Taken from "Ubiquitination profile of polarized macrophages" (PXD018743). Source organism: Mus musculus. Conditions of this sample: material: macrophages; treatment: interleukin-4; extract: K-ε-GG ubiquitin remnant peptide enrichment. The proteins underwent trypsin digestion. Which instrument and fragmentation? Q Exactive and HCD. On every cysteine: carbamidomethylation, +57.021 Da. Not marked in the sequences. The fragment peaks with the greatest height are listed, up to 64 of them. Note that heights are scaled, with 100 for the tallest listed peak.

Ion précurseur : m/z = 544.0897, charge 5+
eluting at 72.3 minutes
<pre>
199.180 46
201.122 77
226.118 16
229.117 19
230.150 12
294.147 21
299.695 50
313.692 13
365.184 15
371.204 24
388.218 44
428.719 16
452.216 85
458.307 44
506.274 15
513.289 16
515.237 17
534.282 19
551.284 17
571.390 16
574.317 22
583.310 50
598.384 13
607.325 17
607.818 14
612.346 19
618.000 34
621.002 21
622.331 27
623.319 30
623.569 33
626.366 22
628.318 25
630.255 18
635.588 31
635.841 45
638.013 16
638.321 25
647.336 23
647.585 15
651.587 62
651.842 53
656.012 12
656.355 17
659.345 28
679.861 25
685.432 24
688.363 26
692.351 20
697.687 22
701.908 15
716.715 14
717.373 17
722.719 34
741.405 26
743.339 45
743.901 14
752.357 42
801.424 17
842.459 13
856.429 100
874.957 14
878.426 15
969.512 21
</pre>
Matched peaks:
199.180: a2
201.122: internal DL-CO
229.117: internal DL
230.150: y2-CH4SO
294.147: y2
313.692: b5^2+
365.184: y3
371.204: b6^2+
388.218: y4-CH4SO
428.719: b7^2+
452.216: y4
513.289: internal IRGW
515.237: internal RGWD
534.282: y14^3+
551.284: y5
574.317: y6-CH4SO
583.310: y15^3+
618.000: b15^3+
621.002: y16^3+
638.321: y6
659.345: y17^3+
679.861: b11^2+
688.363: y7-CH4SO
697.687: y18^3+
722.719: b18^3+
741.405: b6
743.901: y13^2+
752.357: y7
856.429: b7
969.512: b8
Possible sequences:
1) LIRGWDDLFNKVKEHINSVSAM[Oxidation]K, confident
Mods: oxidation on M22 | Molecular formula: C121H194N34O35S | Theoretical neutral mass: 2715.4167 Da | Error: -1.7 ppm | Matched intensity: 53% | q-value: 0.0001 | Protein match: Cytoplasmic dynein 1 heavy chain 1 (Dync1h1, Q9JHU4) | Position in protein: 1484-1506 | Taxon: Mus musculus | Observed mass: 2715.412 Da | Stretches of unproven order: L1-W5, V12-H15, M22-K23